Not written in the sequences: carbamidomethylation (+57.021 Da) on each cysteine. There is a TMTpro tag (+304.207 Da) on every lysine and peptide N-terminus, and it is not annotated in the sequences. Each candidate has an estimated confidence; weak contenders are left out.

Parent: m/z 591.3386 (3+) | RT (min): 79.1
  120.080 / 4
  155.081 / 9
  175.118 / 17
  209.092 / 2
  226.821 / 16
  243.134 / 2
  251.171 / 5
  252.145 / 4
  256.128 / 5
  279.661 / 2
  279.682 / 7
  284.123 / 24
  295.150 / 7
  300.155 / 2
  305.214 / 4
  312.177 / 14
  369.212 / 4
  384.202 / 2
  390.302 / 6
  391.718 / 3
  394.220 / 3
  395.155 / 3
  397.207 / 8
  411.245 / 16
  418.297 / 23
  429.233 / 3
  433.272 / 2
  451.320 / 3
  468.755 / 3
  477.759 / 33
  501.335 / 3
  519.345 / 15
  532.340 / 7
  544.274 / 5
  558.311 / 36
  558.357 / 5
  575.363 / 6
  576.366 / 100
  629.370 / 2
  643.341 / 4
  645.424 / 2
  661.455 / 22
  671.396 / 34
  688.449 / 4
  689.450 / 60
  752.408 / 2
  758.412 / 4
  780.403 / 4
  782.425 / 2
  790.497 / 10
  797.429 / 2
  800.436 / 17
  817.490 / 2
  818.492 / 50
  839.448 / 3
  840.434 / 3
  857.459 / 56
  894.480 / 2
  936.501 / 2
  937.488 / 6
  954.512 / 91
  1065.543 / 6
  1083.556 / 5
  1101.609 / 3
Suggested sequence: LTGLEPGELFVHR (confidence 0.99)
Modifications: only the fixed ones; Molecular formula: C75[13C]7H131N19[15N]2O22; Mass error: -0.8 ppm; Intensity explained: 89%
Assignments: 120.080 = immonium F, 155.081 = internal PG, 175.118 = y1, 243.134 = internal LE, 279.661 = y4++, 284.123 = internal EPG, 295.150 = y2-NH3, 300.155 = internal GLE, 305.214 = cleaved tag, 312.177 = y2, 384.202 = internal FVH, 390.302 = a1, 391.718 = y6-H2O++, 394.220 = y3-NH3, 397.207 = internal GLEP, 411.245 = y3, 418.297 = b1, 429.233 = y7++, 468.755 = y8-H2O++, 477.759 = y8++, 501.335 = b2-H2O, 519.345 = b2, 544.274 = internal PGELF, 558.311 = y4, 558.357 = b3-H2O, 576.366 = b3, 643.341 = internal PGELFV, 661.455 = a4, 671.396 = y5, 689.450 = b4, 782.425 = y6-H2O, 790.497 = a5, 800.436 = y6, 818.492 = b5, 839.448 = y7-H2O, 840.434 = y7-NH3, 857.459 = y7, 936.501 = y8-H2O, 937.488 = y8-NH3, 954.512 = y8, 1065.543 = y9-H2O, 1083.556 = y9, 1101.609 = b8

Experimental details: The protein sample was treated with trypsin for digestion. Analysis was carried out on Orbitrap Fusion Lumos.